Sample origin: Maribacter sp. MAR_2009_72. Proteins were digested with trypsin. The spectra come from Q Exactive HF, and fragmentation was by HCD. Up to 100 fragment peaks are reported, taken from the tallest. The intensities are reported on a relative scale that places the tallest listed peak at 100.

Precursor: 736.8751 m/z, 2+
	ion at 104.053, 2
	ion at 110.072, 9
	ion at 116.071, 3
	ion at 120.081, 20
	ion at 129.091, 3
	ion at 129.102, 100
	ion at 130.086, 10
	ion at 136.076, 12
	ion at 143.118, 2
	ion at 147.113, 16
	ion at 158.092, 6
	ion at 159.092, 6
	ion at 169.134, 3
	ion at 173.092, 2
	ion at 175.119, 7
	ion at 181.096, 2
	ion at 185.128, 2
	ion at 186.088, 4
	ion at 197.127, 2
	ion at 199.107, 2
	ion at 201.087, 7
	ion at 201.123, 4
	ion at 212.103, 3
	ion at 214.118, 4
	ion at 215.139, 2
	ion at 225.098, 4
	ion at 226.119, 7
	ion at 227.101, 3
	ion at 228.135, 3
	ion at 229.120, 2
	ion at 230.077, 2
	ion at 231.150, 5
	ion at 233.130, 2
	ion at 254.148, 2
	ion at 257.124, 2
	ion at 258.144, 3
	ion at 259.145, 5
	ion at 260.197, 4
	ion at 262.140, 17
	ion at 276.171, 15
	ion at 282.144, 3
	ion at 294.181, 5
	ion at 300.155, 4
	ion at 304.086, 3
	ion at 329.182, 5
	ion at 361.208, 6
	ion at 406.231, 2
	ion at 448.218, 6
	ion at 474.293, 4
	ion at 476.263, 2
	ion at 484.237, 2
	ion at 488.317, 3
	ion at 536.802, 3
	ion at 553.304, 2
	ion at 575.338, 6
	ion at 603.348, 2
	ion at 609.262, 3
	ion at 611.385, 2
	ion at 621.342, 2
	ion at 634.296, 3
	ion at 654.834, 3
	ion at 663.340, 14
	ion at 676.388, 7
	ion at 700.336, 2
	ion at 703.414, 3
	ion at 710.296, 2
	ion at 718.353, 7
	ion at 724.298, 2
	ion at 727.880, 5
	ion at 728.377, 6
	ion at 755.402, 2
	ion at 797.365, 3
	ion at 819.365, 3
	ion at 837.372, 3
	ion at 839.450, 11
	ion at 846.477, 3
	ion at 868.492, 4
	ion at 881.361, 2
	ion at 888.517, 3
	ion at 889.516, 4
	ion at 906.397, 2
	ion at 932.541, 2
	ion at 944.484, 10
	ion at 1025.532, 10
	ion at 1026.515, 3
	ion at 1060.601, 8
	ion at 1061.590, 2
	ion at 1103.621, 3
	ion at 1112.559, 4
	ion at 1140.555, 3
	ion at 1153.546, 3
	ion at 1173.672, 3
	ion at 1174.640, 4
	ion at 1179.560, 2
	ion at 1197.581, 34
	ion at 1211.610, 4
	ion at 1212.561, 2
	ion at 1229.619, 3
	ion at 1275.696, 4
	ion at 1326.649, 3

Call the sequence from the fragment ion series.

A precursor at m/z 736.8751 with charge 2+ means a neutral mass of 1471.736 Da.

y ions read from the C-terminal end; the starting point is water plus a proton (19.018):
y1 147.113: +128.095 = K
y2 262.140: +115.027 = D
y3 361.208: +99.068 = V
y4 474.293: +113.085 = L/I
y5 575.338: +101.045 = T
y6 676.388: +101.050 = T
y7 839.450: +163.062 = Y
y8 1025.532: +186.082 = W
y9 1140.555: +115.023 = D
y10 1197.581: +57.026 = G
From the last y ion to the whole peptide (MH+): 275.16 = tentatively F + K, order unknown

b fragments, read from the N-terminus, starting with one proton (1.007):
b2 276.171: +275.164 = tentatively F + K, order unknown
b4 448.218: +172.047 = tentatively D + G, order unknown
b5 634.296: +186.078 = W
b6 797.365: +163.069 = Y
b 1211.610: +414.245 = an unresolved gap
b 1326.649: +115.039 = D
From: last b ion; to: whole peptide (MH+ - H2O); difference: 128.08 = K

These steps get as far as [275.164]GDWYTTLVDK, leaving the gaps open. L = Leu or Ile.

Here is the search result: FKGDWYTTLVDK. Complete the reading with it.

275.164: FK, 275.163 by calculation
Total: 1471.735 Da calculated, 1471.736 Da from the precursor.

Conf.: almost certain, 99%
Peak annotations: imm. F = 120.081, y1-H2O = 129.102, y1-NH3 = 130.086, imm. Y = 136.076, y1 = 147.113, imm. W = 159.092, b2-NH3 = 259.145, y2 = 262.140, b2 = 276.171, y3 = 361.208, b4 = 448.218, y4 = 474.293, y5 = 575.338, b5 = 634.296, y11-NH3++ = 654.834, y11++ = 663.340, y6 = 676.388, b6 = 797.365, y7 = 839.450, y8 = 1025.532, y9 = 1140.555, y10-H2O = 1179.560, y10 = 1197.581, b10 = 1211.610, b11 = 1326.649